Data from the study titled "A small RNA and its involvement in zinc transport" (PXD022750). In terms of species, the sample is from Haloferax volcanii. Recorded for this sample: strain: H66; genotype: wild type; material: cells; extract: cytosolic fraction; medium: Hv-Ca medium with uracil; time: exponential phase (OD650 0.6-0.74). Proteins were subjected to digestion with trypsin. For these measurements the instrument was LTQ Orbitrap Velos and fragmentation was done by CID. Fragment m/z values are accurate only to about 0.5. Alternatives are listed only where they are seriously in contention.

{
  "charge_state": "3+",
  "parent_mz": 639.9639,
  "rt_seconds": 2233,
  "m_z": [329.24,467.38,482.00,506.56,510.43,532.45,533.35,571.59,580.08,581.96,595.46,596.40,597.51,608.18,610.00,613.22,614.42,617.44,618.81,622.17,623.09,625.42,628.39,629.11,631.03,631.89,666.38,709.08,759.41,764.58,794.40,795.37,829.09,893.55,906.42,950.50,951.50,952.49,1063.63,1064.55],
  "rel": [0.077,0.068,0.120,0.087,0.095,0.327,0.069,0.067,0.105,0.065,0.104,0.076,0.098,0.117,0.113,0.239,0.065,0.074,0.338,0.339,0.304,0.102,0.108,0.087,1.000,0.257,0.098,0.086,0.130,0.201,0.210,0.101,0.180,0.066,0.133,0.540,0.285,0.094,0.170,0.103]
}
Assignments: [(764.58, "y(13)++"), (829.09, "y(14)++"), (906.42, "y(7)"), (759.41, "y(6)"), (580.08, "b(10)++"), (510.43, "y(8)++"), (506.56, "b(9)++"), (709.08, "b(12)++")]
Putative peptide: M[Oxidation]NESGHQVLM[Oxidation]EQDVLR
Confidence in the match: 0.90
PTMs: oxidation on M1 and oxidation on M10 | Molecular formula: C77H128N24O29S2 | Calculated monoisotopic mass: 1916.8720 Da | Precursor mass error: -1.1 ppm | Backbone bonds with an ion: 6 of 15 | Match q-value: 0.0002